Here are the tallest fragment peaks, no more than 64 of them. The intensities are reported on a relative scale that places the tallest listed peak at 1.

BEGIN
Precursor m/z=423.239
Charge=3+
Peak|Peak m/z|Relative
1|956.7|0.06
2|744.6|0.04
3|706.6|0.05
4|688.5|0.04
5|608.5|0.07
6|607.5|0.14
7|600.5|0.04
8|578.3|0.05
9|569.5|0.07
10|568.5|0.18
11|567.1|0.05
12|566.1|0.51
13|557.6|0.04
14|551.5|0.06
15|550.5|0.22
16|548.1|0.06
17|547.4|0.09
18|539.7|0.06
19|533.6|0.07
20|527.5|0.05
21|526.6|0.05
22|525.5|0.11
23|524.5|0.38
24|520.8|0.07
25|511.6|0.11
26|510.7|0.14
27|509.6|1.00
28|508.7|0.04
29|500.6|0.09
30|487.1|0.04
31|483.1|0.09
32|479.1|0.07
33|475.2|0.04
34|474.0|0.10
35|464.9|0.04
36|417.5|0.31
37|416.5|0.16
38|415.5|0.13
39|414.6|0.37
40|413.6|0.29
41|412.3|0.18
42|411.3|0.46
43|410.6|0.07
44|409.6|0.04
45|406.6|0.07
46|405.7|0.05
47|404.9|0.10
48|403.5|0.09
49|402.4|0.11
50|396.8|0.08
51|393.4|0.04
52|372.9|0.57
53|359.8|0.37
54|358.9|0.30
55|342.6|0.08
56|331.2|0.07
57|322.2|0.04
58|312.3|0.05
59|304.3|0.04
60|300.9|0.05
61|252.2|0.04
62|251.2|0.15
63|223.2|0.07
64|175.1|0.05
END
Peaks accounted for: 175.1 y1 +R; 312.3 y2 +H; 411.3 y3 +V; 524.5 y4 +L; 359.8 y6(2+) +GH; 474.0 y8(2+) +VE; 509.6 y9(2+) +A; 566.1 y10(2+) +L; 251.2 b2 +HL; 322.2 b3 +A; 550.5 b5 +VE; 607.5 b6 +G; 744.6 b7 +H; 372.9 b7(2+); 956.7 b9 +LV; 479.1 b9(2+); 547.4 b10(2+) +H; 500.6 y9-H2O(2+); 223.2 a2; 417.5 parent-H2O(3+); 412.3 y3 13C; 525.5 y4 13C; 551.5 b5 13C; 608.5 b6 13C
Sequences that fit:
  HLAVEGHLVHR, probability 99%
Mods: none; Formula: C56H90N20O14; Calculated mass: 1266.6945 Da; Bonds covered: 9 of 10; Measured neutral mass: 1266.695 Da; Residues whose order the peaks leave open: V4-E5

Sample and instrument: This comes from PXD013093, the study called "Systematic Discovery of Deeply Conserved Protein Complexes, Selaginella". The sample was taken from Selaginella moellendorffii. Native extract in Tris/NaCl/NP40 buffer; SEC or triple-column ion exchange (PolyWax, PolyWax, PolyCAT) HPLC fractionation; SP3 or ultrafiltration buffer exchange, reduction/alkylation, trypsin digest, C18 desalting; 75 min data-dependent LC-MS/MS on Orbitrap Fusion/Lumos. Experimental condition: run type: fraction series; material: green tissue; extract: native protein extract, size exclusion chromatography; fraction: SEC fraction 26. The proteins underwent trypsin digestion. Data were collected on Orbitrap Fusion Lumos. Fragment tolerance: 0.5 m/z.